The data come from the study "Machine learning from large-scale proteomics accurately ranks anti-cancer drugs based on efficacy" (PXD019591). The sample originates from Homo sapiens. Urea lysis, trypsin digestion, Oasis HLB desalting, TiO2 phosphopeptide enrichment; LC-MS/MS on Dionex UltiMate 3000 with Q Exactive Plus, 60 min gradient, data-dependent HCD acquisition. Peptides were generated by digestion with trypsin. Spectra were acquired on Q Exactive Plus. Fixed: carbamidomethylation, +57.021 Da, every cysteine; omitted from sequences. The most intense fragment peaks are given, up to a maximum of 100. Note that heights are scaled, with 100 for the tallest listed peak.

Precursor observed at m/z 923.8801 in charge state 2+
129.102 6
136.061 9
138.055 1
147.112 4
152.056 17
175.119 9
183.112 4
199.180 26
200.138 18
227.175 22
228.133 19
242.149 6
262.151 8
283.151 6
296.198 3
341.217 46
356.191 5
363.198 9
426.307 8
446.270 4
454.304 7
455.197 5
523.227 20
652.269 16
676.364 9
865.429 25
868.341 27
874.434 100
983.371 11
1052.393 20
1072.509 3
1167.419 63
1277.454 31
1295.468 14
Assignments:
1167.42,y10-H3PO4
341.22,b3
868.34,y7
199.18,a2
227.18,b2
523.23,y4
1052.39,y9-H3PO4
228.13,internal-LN
200.14,internal-LN-CO
652.27,y5
1295.47,y11-H3PO4
983.37,y8
175.12,y1
363.20,y3
262.15,y2
426.31,a4
454.30,b4
242.15,internal-LQ
356.19,internal-NLQ
Peptide: LLNLQDS(ph)DSEECTSR, probability 99%
Modifications: phosphorylation on S7 | Formula: C69H116N21O34PS | Mass error: +0.2 ppm | Organism: Homo sapiens | Neutral mass: 1845.746 Da | Order not shown by the fragments: Q5-S7, S9-E10